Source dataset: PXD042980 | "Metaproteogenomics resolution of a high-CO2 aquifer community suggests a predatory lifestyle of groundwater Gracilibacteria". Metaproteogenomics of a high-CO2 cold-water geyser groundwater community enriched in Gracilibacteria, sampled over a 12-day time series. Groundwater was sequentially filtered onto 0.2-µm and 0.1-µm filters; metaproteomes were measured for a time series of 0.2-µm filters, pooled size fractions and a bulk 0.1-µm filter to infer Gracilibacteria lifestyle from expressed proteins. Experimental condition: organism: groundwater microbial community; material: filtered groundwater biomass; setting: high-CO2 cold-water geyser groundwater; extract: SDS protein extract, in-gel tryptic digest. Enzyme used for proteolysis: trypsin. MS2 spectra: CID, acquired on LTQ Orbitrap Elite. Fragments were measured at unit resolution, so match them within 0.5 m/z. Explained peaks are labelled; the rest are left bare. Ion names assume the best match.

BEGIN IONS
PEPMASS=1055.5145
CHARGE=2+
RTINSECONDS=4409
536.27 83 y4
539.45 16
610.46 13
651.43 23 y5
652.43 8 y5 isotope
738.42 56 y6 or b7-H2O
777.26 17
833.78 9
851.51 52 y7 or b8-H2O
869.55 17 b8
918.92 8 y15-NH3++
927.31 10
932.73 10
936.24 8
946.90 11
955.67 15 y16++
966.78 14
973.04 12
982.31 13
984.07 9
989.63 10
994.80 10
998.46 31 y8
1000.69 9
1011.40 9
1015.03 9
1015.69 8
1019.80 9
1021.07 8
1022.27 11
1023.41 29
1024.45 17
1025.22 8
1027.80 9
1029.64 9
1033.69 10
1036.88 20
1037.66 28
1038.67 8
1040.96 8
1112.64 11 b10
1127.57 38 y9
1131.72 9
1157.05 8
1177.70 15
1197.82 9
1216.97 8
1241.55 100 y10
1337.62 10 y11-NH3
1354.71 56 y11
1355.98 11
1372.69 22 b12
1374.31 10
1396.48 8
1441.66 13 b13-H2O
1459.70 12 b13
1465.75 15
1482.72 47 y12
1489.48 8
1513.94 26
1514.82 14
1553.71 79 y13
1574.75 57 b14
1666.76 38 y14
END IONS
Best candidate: TVGWIAQLNEM(ox)ISDPEYK
Probability correct: 0.99
Other contenders: none in contention
Mods: oxidation on M11
Elemental formula: C94H144N22O31S
Share of listed intensity explained: 60%
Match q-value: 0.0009